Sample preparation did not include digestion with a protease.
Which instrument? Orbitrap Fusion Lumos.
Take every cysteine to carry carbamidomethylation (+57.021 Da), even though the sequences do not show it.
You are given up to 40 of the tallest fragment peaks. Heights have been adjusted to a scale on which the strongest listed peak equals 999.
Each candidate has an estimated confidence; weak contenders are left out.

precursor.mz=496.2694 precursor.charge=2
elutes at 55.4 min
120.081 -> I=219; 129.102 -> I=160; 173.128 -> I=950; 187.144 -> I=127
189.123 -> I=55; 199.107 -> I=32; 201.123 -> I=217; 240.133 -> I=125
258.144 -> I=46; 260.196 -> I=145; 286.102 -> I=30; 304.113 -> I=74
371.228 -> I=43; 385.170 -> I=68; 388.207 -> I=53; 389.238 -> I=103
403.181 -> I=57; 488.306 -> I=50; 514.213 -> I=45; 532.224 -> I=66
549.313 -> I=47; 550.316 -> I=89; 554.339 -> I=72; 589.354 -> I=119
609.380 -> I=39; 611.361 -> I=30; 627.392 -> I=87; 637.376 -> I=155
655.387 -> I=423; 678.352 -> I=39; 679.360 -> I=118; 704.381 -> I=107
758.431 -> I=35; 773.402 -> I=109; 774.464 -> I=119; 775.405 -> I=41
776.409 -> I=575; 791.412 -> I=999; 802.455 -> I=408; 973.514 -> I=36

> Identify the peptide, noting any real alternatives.
SLSDTVEKL, probability 99%

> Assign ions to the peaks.
260.196 [y2], 389.238 [y3], 488.306 [y4], 589.354 [y5], 704.381 [y6], 791.412 [y7], 201.123 [b2], 403.181 [b4], 371.228 [y3-H2O], 773.402 [y7-H2O], 385.170 [b4-H2O], 173.128 [a2], 240.133 [int EK-H2O], 258.144 [int EK], 286.102 [int SDT-H2O], 304.113 [int SDT]

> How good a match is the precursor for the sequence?
The calculated m/z equals 496.2689; accordingly, the error equals +0.9 ppm.

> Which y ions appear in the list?
y2, y3, y4, y5, y6 and y7.

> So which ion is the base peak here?
The ion y7 gives the peak at m/z 791.412; it corresponds to the last 7 residues (SDTVEKL), charge 1+.

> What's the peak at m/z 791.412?
The peak at m/z 791.412 is y7: the last 7 residues (SDTVEKL), charge 1+.